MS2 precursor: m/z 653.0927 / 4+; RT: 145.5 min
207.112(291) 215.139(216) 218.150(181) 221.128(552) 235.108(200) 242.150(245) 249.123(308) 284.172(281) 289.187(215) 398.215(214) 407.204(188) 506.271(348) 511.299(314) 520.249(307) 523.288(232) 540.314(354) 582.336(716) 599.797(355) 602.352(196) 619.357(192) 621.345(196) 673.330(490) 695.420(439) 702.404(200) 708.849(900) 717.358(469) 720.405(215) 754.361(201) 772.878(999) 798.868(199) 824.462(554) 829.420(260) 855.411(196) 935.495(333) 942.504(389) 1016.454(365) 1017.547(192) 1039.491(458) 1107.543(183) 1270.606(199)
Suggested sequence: TPAHVLTPEHDFAQIQELALNHK 0.99
Modified residues: none | Chemical formula: C117H181N33O35 | Matched intensity: 54% | Bonds covered: 15 of 22 | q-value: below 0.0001 | From protein: Peptidyl-prolyl cis-trans isomerase SurA (surA, Q8KAA2) | Protein positions: 392-414 | Organism: Chlorobaculum tepidum | Order not shown by the fragments: T1-H4, P8-D11, H22-K23
Fragment ions:
- 284.172: y2
- 398.215: y3
- 511.299: y4
- 582.336: y5
- 695.420: y6
- 824.462: y7
- 407.204: b4
- 506.271: b5
- 619.357: b6
- 720.405: b7
- 599.797: b11++
- 673.330: b12++
- 708.849: b13++
- 772.878: b14++
- 829.420: b15++
- 935.495: y8-NH3
- 242.150: a3
- 215.139: internal-LT

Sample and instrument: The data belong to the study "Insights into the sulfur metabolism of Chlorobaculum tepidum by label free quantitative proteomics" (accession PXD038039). Material from Chlorobaculum tepidum TLS was analysed. Conditions of this sample: material: whole cell lysate; time: 20 hours post incubation. Proteins were cut into peptides with trypsin. Ion dissociation was performed by HCD.